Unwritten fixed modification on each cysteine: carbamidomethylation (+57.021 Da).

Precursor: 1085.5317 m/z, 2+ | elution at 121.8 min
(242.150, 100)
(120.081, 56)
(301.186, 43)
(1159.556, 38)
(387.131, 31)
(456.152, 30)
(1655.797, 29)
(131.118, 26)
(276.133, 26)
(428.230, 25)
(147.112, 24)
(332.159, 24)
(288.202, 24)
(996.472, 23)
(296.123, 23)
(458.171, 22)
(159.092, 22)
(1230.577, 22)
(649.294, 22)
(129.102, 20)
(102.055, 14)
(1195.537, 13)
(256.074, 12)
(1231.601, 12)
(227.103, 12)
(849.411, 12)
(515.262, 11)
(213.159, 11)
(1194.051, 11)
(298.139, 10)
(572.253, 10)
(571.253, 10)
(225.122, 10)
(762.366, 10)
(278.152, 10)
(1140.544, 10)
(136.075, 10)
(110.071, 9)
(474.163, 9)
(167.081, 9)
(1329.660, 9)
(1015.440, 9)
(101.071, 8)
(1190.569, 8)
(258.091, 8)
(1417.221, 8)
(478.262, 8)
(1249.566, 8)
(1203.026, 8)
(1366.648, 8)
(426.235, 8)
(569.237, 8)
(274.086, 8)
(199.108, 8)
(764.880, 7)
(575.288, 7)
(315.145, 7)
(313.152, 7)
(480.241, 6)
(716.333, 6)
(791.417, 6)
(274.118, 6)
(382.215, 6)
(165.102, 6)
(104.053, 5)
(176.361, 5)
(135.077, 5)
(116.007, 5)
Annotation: 147.112 is y1 +K; 301.186 is y3 +PG; 649.294 is y6 +STC; 849.411 is y8 +SL; 996.472 is y9 +F; 1159.556 is y10 +Y; 1230.577 is y11 +A; 1655.797 is y15; 242.150 is b2 +LQ; 428.230 is b3 +W; 515.262 is b4 +S; 129.102 is y1-H2O; 225.122 is b2-NH3; 199.108 is int PT; 258.091 is int CP; 274.118 is int WS; 313.152 is int PTN; 315.145 is int QW; 426.235 is int PTNL; 101.071 is Q immonium; 120.081 is F immonium; 136.075 is Y immonium; 159.092 is W immonium
Best candidate: LQWSPTNLAYFSLSTCPGK - 0.99
Modifications: only the fixed ones
Chemical formula: C99H148N24O29S
Explained intensity: 50%
Backbone bonds with an ion: 10 of 18
Protein match: Leucine-rich repeat and WD repeat-containing protein 1 (LRWD1, Q8BUI3)
Neutral mass: 2169.049 Da
Residues the ladder does not order: L1-Q2, P5-L8, S12-L13, S14-C16, P17-G18

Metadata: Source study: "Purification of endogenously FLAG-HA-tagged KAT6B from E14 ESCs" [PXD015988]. Species: Mus musculus. The proteins were cleaved with trypsin. MS instrument: Orbitrap Fusion Lumos | fragmentation: HCD.